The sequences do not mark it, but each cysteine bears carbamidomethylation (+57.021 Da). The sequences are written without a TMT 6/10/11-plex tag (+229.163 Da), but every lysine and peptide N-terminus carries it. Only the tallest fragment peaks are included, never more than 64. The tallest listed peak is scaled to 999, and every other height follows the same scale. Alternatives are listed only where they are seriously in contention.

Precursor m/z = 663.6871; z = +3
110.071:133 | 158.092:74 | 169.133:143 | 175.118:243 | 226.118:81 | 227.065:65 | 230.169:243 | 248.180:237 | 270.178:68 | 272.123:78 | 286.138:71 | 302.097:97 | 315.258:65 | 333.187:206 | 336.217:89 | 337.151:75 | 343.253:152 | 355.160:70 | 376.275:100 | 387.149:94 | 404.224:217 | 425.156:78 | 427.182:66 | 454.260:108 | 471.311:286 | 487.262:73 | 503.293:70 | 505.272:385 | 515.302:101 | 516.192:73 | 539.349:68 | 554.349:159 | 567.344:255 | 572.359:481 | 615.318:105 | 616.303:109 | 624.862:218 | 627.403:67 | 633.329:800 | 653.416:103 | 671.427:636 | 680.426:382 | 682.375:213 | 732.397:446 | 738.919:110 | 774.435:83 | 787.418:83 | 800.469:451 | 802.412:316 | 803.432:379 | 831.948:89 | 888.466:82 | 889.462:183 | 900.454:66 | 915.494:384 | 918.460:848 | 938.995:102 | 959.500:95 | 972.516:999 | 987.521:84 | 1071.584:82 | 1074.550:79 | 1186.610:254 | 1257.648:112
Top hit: LQTVEDGVDAVQTASAR
Reliability: 0.99
Alternatives: none
Modifications: only the fixed ones; Precursor mass error: +0.9 ppm; Explained intensity: 69%; Backbone bonds with an ion: 15 of 16; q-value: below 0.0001; Source protein: Cytoskeleton associated protein 4 (CKAP4, A0ABI7ZVG0); Order not shown by the fragments: S15-A16
Labelled peaks: 158.092 = y1-NH3; 175.118 = y1; 230.169 = intact tag; 272.123 = internal DGV; 286.138 = internal VDA; 302.097 = internal EDG; 315.258 = a1; 333.187 = y3; 343.253 = b1; 387.149 = internal DGVD; 404.224 = y4; 471.311 = b2; 487.262 = y5-H2O; 505.272 = y5; 554.349 = b3-H2O; 572.359 = b3; 615.318 = y6-H2O; 616.303 = y6-NH3; 633.329 = y6; 653.416 = b4-H2O; 671.427 = b4; 732.397 = y7; 800.469 = b5; 803.432 = y8; 900.454 = y9-H2O; 915.494 = b6; 918.460 = y9; 972.516 = b7; 1071.584 = b8; 1074.550 = y11; 1186.610 = b9; 1257.648 = b10

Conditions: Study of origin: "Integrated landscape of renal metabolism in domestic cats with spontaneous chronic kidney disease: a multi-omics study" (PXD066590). Organism(s): Felis catus. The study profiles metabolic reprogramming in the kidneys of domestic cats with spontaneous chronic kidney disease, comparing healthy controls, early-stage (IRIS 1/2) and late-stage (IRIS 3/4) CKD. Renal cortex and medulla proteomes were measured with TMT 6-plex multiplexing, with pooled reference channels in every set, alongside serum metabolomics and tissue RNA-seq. The sample: material: kidney cortex. Digestion was done with trypsin. Instrument: Orbitrap Fusion Lumos.